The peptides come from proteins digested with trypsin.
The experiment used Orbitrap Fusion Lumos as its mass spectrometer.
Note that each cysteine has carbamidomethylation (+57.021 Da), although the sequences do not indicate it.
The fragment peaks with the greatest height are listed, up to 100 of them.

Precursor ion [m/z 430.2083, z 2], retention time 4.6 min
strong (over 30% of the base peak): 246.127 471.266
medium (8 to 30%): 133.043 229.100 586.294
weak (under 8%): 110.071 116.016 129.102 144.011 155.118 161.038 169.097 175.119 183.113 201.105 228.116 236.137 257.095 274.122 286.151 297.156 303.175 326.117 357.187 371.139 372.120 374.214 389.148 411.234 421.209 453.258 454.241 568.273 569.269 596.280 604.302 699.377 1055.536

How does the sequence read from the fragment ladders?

Since the precursor at m/z 430.2083 has charge 2+, its neutral mass is 858.402 Da.

For the y series, read from the C-terminus and start from water plus a proton (19.018):
y1 175.119: +156.101 = R
y2 303.175: +128.056 = Q
y3 374.214: +71.039 = A
y4 471.266: +97.052 = P
y5 586.294: +115.028 = D
y6 699.377: +113.083 = L/I
Final y -> MH+: 160.03 = C(+57.02)

b series, read from the N-terminus, starting from a proton (1.007):
b2 274.122: +273.115 = possibly C(+57.02) + L/I, or S + W (order not shown)
b3 389.148: +115.026 = D

matched_peptide = CLDPAQR; calculated_mass = 858.402 Da. These steps cannot tell L from I.

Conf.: confident, 99%
Peak labels: 133.04 -> a1, 169.10 -> internal PA, 175.12 -> y1, 236.14 -> y4 2+, 246.13 -> a2, 274.12 -> b2, 286.15 -> y2-NH3, 297.16 -> internal PAQ, 303.18 -> y2, 357.19 -> y3-NH3, 371.14 -> b3-H2O, 374.21 -> y3, 389.15 -> b3, 453.26 -> y4-H2O, 454.24 -> y4-NH3, 471.27 -> y4, 569.27 -> y5-NH3, 586.29 -> y5, 699.38 -> y6